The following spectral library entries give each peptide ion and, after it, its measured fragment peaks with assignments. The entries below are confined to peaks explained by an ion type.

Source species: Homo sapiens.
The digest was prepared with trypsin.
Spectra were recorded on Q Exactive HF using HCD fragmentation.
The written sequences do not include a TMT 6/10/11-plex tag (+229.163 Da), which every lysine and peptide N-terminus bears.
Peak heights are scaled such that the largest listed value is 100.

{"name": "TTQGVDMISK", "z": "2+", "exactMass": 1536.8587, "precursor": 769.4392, "productMz": [230.171, 331.219, 376.278, 432.268, 463.310, 532.338, 560.326, 576.397, 617.351, 707.437, 716.418, 760.435, 760.931, 822.467, 831.444, 962.484, 978.555, 1075.581], "y": [100.0, 20.8, 17.2, 9.3, 22.0, 6.8, 8.5, 9.4, 5.5, 27.4, 11.2, 6.8, 8.7, 11.4, 29.5, 11.1, 9.2, 12.8], "ann": ["intact tag", "b1+", "y1+", "b2+", "y2+", "a3+", "b3+", "y3+", "b4+", "y4+", "b5+", "p-H2O++", "p-NH3++", "y5+", "b6+", "b7+", "y7+", "b8+"]}
Estimated probability: 99%

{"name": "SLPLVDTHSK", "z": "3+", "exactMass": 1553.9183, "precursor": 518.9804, "productMz": [110.072, 230.170, 291.682, 300.687, 317.202, 351.210, 376.276, 402.290, 430.286, 463.308, 513.309, 513.643, 612.427, 640.424, 701.409, 854.515], "y": [87.4, 61.7, 14.7, 27.9, 19.4, 9.9, 36.3, 7.8, 56.4, 100.0, 12.5, 15.9, 12.5, 43.9, 14.6, 18.6], "ann": ["immonium H", "intact tag", "y3-H2O++", "y3++", "b1+", "y4++", "y1+", "a2+", "b2+", "y2+", "p-NH3+++", "p-NH3+++ M+1", "a4+", "b4+", "y4+", "b6+"]}
Estimated probability: 99%

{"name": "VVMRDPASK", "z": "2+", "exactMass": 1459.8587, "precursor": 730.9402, "productMz": [230.171, 301.244, 329.240, 376.276, 428.308, 463.309, 631.400, 715.455, 722.426, 746.431, 813.451, 830.479, 1132.635], "y": [100.0, 6.1, 8.8, 10.7, 7.2, 6.1, 45.0, 3.8, 50.0, 3.7, 13.4, 33.9, 5.0], "ann": ["intact tag", "a1+", "b1+", "y1+", "b2+", "y2+", "y4+", "b4+", "p-NH3++", "y5+", "b5-NH3+", "b5+", "y8+"]}
Estimated probability: 99%

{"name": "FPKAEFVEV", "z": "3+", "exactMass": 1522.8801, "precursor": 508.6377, "productMz": [102.056, 118.087, 120.081, 229.119, 230.171, 349.244, 377.240, 416.280, 451.798, 516.320, 589.854, 639.389, 655.402, 703.911], "y": [12.0, 25.8, 24.2, 32.5, 25.4, 3.6, 13.5, 7.8, 8.7, 100.0, 57.0, 12.2, 5.1, 4.8], "ann": ["immonium E", "y1+", "immonium F", "y2-H2O+", "intact tag", "a1+", "b1+", "b3++", "b4++", "b5++", "b6++", "b7++", "internal-PKAE", "b8++"]}
Estimated probability: 99%

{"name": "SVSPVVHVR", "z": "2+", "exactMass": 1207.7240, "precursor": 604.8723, "productMz": [110.072, 112.088, 158.093, 175.119, 230.171, 274.189, 289.208, 317.203, 388.278, 394.222, 411.247, 416.273, 468.281, 503.306, 596.359, 671.433, 699.427, 706.438, 793.472, 798.495, 892.536, 935.555], "y": [25.0, 3.2, 3.9, 25.5, 100.0, 4.5, 3.9, 14.8, 4.6, 7.2, 3.9, 5.5, 12.3, 8.5, 9.1, 3.6, 15.5, 9.1, 6.5, 18.7, 7.0, 6.7], "ann": ["immonium H", "immonium R-NH3", "y1-NH3+", "y1+", "intact tag", "y2+", "a1+", "b1+", "a2+", "y3-NH3+", "y3+", "b2+", "b7++", "b3+", "p-NH3++", "a5+", "b5+", "y6+", "y7+", "b6+", "y8+", "b7+"]}
Estimated probability: 99%

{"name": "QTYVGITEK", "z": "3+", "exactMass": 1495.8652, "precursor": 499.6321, "productMz": [136.076, 143.119, 171.114, 203.104, 213.088, 215.140, 230.171, 231.098, 244.159, 254.151, 272.161, 303.688, 330.236, 358.230, 376.277, 431.283, 441.267, 459.278, 487.310, 505.320, 588.359, 594.348, 604.331, 606.368, 622.342, 693.416, 719.455, 721.411, 758.464, 776.476, 778.433, 863.528, 891.519], "y": [50.2, 22.1, 5.8, 14.1, 3.9, 4.6, 56.0, 8.7, 6.4, 5.1, 5.3, 5.1, 6.2, 23.9, 95.3, 5.8, 9.3, 64.7, 11.6, 64.8, 4.0, 19.5, 8.3, 100.0, 80.3, 8.2, 4.2, 33.5, 6.9, 16.7, 98.5, 4.1, 4.6], "ann": ["immonium Y", "internal-GI-CO", "internal-GI", "internal-TE-CO", "internal-TE-H2O", "internal-IT", "intact tag", "internal-TE", "y2-H2O++", "internal-GIT-H2O", "internal-GIT", "y3++", "a1+", "b1+", "y1+", "a2+", "b2-H2O+", "b2+", "y2-H2O+", "y2+", "y3-H2O+", "a3+", "b3-H2O+", "y3+", "b3+", "a4+", "y4+", "b4+", "y5-H2O+", "y5+", "b5+", "a6+", "b6+"]}
Estimated probability: 99%